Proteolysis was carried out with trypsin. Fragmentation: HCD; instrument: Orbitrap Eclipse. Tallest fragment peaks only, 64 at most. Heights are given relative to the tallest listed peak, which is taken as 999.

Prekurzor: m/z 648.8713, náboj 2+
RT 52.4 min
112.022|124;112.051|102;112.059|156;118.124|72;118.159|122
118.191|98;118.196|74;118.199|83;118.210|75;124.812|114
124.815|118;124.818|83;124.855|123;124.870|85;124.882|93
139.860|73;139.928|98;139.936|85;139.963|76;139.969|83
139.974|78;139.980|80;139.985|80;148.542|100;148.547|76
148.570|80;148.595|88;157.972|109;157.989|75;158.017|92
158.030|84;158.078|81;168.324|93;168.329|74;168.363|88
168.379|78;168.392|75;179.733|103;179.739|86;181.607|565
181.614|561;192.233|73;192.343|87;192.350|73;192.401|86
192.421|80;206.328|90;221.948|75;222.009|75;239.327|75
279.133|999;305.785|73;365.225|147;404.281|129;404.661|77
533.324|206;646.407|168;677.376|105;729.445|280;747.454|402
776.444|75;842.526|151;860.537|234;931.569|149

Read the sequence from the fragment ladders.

Charge 2+ and m/z 648.8713 put the neutral mass of the precursor at 1295.728 Da.

The b ladder begins at 1.007 (a proton) and is read from the N-terminus:
b1 404.281: +403.274 = V with the terminal +304.21
b2 533.324: +129.043 = E
b3 646.407: +113.083 = L/I
b4 747.454: +101.047 = T
b5 860.537: +113.083 = L/I
b6 931.569: +71.032 = A
From the last b ion to the whole peptide (MH+ - H2O): 347.16 = a gap that this step does not resolve

Combined: (+304.21)-VELTLA{347.16}. These steps give only the mass of each gap. Any L could be I.

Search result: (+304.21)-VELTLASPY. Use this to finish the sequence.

SPY weighs 347.148, for the gap of 347.16.
Total: 1295.730 Da calculated, 1295.728 Da from the precursor.

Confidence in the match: very high, 99%
Fragment matches:
y2+ 279.133
b1+ 404.281
b2+ 533.324
b3+ 646.407
b4+ 747.454
b5+ 860.537
b6+ 931.569
b4-H2O+ 729.445
b5-H2O+ 842.526